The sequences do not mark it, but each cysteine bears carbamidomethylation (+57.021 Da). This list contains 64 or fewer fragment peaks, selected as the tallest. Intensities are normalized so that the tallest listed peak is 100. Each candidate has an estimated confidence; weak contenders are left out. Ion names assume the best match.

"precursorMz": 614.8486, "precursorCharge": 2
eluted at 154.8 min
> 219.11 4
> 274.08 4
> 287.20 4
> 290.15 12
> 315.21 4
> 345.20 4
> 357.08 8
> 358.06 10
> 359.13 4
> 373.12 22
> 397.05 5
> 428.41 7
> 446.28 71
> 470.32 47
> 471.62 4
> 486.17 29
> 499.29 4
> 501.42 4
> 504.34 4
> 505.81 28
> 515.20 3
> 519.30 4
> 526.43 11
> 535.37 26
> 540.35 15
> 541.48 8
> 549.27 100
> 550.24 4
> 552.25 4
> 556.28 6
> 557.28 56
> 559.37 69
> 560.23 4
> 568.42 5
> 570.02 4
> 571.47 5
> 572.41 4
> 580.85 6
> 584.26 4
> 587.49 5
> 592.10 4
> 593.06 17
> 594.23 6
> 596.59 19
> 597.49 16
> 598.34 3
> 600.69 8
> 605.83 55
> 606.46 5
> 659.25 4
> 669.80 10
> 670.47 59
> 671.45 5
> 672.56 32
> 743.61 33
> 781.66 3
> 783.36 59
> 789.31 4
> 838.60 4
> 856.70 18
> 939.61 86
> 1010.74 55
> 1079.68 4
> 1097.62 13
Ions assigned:
  219.11 y2 +SL
  290.15 y3 +A
  446.28 y4 +R
  559.37 y5 +L
  672.56 y6 +I
  743.61 y7 +A
  856.70 y8 +L
  274.08 b2 +[Carbamyl]-DD
  373.12 b3 +V
  486.17 b4 +L
  557.28 b5 +A
  670.47 b6 +I
  783.36 b7 +L
  939.61 b8 +R
  470.32 b8++
  1010.74 b9 +A
  505.81 b9++
  1097.62 b10 +S
  549.27 b10++
  838.60 y8-H2O
  1079.68 b10-H2O
  345.20 a3
  605.83 prec-H2O++
  560.23 y5 M+1
  671.45 b6 M+1
Ranked matches: {"[Carbamyl]-DDVLAILRASL": "fairly confident"}
Chemical formula: C53H93N15O18 | Mass error: +0.3 ppm | Share of listed intensity explained: 76% | Protein: Probable NADH-dependent butanol dehydrogenase 2 (yugK, O05240) | Position in protein: 380-390 | Organism: Bacillus subtilis | Neutral mass: 1227.683 Da | Stretches of unproven order: D1-D2

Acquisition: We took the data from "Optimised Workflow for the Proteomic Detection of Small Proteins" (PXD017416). The specimen is from Bacillus subtilis subsp. subtilis str. 168. Sample details: strain: 168 trp+; material: cells; extract: Lys-C digest; method: LTQ Orbitrap Elite, CID. The peptide ions were fragmented by CID. Fragment masses are of low resolution, good to about 0.5 m/z.